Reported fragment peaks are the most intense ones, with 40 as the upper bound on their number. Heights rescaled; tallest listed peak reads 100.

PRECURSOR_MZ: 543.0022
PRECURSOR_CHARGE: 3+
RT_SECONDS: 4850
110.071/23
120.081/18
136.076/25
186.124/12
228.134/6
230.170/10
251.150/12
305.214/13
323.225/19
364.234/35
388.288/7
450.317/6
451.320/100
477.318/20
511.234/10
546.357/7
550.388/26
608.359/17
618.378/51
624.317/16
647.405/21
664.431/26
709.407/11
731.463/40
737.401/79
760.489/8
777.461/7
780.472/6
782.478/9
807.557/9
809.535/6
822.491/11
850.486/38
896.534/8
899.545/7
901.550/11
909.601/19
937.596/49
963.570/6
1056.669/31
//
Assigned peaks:
m/z 451.320: y1 +K(+304.21)
m/z 550.388: y2 +V
m/z 664.431: y3 +N
m/z 364.234: b3 +LLH
m/z 477.318: b4 +L
m/z 608.359: b5 +M
m/z 737.401: b6 +E
m/z 850.486: b7 +I
m/z 963.570: b8 +L
m/z 647.405: y3-NH3
m/z 760.489: y4-NH3
m/z 709.407: a6
m/z 822.491: a7
m/z 228.134: internal LN
m/z 251.150: internal LH
m/z 511.234: internal HLME
m/z 110.071: imm. H
m/z 305.214: cleaved tag
Putative peptide: LLHLMEILNVK(+304.21) (prob. 0.99)
Modifications: a TMTpro tag on K11 | Theoretical neutral mass: 1625.9863 Da | Share of listed intensity explained: 55% | Bonds covered: 8 of 10 | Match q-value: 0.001 | Protein: Protein IMPACT (Impact, Q5GFD9) | Taxon: Rattus norvegicus | Neutral mass: 1625.985 Da | Order not fixed by the main ion series: L1-H3

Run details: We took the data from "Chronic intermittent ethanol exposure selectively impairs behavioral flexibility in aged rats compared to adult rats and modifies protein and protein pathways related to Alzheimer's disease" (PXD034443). Sample origin: Rattus norvegicus. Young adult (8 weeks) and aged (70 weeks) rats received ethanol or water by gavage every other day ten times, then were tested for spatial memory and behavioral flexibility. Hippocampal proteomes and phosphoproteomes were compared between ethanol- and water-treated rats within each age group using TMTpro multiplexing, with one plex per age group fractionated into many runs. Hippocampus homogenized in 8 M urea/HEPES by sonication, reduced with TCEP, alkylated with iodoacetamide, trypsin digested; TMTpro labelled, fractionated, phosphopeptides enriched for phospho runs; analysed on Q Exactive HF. The protease used was trypsin. MS used: Q Exactive HF.